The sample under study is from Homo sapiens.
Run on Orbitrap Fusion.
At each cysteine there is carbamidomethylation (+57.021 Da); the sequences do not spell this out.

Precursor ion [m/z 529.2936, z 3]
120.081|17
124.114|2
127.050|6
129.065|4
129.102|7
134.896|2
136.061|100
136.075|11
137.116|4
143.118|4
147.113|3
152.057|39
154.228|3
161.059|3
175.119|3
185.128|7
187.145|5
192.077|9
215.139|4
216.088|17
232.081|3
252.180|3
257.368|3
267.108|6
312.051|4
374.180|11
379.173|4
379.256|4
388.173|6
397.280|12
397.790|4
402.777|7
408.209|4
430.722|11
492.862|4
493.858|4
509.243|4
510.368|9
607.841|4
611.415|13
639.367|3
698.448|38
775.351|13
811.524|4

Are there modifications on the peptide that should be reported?
Yes, record a heavy SILAC label on K3 and a heavy SILAC label on R14.

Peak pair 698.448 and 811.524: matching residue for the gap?
The gap amounts to 113.076; the matching residue is leucine or isoleucine (L/I) at residue mass 113.084.

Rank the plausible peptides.
HEK[Label:13C(6)15N(2)]EDGAISTIVLR[Label:13C(6)15N(4)]
ID confidence: 99%
Close rivals: none in contention

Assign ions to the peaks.
185.128: y(1)
397.280: y(3)
510.368: y(4)
611.415: y(5)
698.448: y(6)
811.524: y(7)
267.108: b(2)
775.351: b(7)
388.173: b(7)^2
379.173: b(7)-18^2

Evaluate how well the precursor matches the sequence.
The calculated m/z equals 529.2936; accordingly, the error equals 0.0 ppm.